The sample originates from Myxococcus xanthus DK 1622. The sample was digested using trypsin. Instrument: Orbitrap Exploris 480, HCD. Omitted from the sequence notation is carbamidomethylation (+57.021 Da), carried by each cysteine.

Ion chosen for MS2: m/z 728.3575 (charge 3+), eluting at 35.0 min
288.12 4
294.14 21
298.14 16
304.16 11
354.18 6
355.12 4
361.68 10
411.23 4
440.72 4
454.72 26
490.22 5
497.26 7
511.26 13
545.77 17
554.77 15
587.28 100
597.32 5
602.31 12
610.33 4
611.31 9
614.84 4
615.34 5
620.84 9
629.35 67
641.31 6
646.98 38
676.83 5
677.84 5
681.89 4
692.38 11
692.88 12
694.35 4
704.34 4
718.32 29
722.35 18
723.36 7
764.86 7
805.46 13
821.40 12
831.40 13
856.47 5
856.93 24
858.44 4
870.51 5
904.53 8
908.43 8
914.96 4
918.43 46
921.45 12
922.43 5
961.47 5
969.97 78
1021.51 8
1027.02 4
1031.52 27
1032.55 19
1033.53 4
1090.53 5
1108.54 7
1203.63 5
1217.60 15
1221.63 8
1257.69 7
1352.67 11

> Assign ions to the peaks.
y5 (587.28) | y17(2+) (969.97) | y8 (918.43) | y17(3+) (646.98) | y6 (718.32) | y9 (1031.52) | y15(2+) (856.93) | y5(2+) (294.14) | precursor-H2O(3+) (722.35) | internal PEA (298.14) | y10 (1217.60) | y7 (831.40) | y16(2+) (921.45) | y14(2+) (821.40) | y2 (304.16) | b12 (1352.67) | y13(2+) (764.86) | y4 (490.22) | y11(2+) (677.84) | b12(2+) (676.83)

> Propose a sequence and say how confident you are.
MLPEALSSHWLSLMPGEER
Probability: 99%